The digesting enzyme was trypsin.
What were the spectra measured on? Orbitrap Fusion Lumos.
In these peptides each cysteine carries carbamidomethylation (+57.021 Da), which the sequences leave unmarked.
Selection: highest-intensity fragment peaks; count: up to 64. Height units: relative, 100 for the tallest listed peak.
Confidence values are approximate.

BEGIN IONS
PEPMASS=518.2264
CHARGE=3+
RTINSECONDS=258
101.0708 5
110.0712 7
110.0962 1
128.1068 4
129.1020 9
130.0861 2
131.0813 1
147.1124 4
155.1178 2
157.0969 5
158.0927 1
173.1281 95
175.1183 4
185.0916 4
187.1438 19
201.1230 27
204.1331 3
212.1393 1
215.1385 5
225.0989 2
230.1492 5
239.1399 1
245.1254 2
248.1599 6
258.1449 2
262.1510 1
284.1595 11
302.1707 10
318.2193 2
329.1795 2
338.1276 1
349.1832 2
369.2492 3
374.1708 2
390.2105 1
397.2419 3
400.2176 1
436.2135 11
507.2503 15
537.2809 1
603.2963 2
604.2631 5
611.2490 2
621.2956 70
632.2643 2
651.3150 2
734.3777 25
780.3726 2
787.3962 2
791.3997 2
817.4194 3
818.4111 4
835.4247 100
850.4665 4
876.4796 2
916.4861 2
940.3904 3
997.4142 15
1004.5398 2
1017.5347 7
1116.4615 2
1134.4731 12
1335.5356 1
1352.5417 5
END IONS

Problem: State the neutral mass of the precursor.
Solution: The value is 1551.657 Da, the product of (m/z − 1.00728) and 3.

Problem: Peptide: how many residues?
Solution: 13 amino acid residues.

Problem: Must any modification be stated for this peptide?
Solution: No modifications to list.

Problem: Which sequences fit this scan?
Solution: {"TVMSHGCENFNTR": "near certain"}

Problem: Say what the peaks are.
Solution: 110.0712: immonium H, 158.0927: y1-NH3, 173.1281: a2, 175.1183: y1, 201.1230: b2, 390.2105: y3, 537.2809: y4, 611.2490: y10(2+), 651.3150: y5, 780.3726: y6, 940.3904: y7, 997.4142: y8, 1116.4615: y9-H2O, 1134.4731: y9, 1335.5356: y11-NH3, 1352.5417: y11
Likely interfering peptide: TVTINASSSR [z=2] - 262.1510: y2, 302.1707: b3, 349.1832: y3, 436.2135: y4, 507.2503: y5, 621.2956: y6, 734.3777: y7, 835.4247: y8